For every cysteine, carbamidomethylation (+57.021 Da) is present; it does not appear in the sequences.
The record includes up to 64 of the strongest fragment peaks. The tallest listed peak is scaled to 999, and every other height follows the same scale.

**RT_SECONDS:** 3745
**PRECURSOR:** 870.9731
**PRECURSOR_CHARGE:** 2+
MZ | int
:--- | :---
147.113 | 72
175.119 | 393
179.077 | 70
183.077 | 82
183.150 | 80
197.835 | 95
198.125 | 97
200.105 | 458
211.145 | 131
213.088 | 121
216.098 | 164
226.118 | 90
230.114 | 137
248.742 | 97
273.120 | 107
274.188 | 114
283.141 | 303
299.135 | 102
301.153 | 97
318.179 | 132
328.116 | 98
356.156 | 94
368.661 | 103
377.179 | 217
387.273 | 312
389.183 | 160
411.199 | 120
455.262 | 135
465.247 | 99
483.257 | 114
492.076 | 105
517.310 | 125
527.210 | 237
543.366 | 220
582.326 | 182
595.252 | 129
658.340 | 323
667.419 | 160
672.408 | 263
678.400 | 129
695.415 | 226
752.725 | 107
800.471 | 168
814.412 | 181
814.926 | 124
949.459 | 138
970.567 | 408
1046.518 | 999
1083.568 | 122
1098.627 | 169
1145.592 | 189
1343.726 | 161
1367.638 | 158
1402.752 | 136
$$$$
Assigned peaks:
y1 +K	147.113
y6	658.340
y8 +YQ	949.459
y9 +P	1046.518
y10 +V	1145.592
y15(2+)	814.412
b2 +LP	211.145
b5 +QGS	483.257
b7 +LV	695.415
b10 +PYQ	1083.568
b5-18	465.247
a2	183.150
a5	455.262
a7	667.419
int. QGS	273.120
int. PQG	283.141
int. PYQ	389.183
int. PQGSLV	582.326
Peptide call: LPQGSLVPYQPDAVEK (0.99)
Modifications: none | Bond coverage: 8 of 15 | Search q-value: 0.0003 | Protein match: FAD synthase (Flad1, Q8R123) | Precursor neutral mass: 1739.932 Da | Order not fixed by the main ion series: Q3-S5, Y9-Q10, P11-E15

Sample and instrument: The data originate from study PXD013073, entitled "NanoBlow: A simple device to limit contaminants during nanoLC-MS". organism=Mus musculus. The sample: material: brain tryptic digest; dose: 100 ng peptide injected. Digestion of the proteins employed trypsin. Data were collected with HCD fragmentation on Q Exactive.